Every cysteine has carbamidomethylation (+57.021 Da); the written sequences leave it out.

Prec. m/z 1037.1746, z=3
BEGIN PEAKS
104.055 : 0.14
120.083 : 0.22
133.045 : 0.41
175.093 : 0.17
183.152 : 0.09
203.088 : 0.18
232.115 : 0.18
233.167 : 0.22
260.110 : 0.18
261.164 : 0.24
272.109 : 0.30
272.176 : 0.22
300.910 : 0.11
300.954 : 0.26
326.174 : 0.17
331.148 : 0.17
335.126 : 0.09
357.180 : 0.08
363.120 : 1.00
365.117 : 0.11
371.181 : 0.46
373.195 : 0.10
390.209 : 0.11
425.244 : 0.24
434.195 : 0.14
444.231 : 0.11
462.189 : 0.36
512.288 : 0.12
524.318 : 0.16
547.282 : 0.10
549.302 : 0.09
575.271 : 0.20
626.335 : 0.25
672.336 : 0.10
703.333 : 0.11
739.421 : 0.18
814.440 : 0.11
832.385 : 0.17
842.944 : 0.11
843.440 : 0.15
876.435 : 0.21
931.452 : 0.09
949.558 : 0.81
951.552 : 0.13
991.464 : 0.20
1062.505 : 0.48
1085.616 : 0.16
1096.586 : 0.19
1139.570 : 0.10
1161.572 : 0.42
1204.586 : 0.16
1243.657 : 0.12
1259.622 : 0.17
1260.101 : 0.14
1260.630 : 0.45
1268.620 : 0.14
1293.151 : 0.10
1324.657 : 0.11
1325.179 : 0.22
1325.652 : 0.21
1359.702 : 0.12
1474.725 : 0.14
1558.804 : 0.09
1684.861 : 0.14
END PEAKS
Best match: MACVLQEVETNFESDLFM[Oxidation]PIINHVEK
Confidence in the match: high, 99%
Lower-ranked matches: -
PTMs: oxidation on M18
Elemental formula: C136H213N33O44S3
Protein match: Alanine--tRNA ligase (alaS, A0A1D2KAI1)
Species: Brochothrix thermosphacta
Measured neutral mass: 3108.502 Da
Order not shown by the fragments: M1-A2, E9-E13, S14-L16, P19-I20, H23-K26
Peak identities:
104.055,immonium M
120.083,immonium F
133.045,immonium C(cam)
175.093,a2
203.088,b2
331.148,int. ACV
335.126,a3
357.180,int. QEV
363.120,b3
373.195,int. CVL
434.195,a4
444.231,int. ACVL
462.189,b4
512.288,y4
547.282,a5
575.271,b5
626.335,y5
703.333,b6
739.421,y6
832.385,b7
931.452,b8
949.558,y8
1096.586,y9
1139.570,y19++
1243.657,y10
1259.622,y21-NH3++
1324.657,y22++
1558.804,y13

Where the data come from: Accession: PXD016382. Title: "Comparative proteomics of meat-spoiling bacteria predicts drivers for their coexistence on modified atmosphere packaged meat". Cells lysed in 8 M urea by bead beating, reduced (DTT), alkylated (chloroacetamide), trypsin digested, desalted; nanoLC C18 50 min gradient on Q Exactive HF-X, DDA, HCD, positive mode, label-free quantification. The sample: material: bacterial cells; medium: meat simulation medium; time: exponential growth phase. Digestion protease: trypsin. Instrument used: Q Exactive HF-X. Fragmentation used: HCD.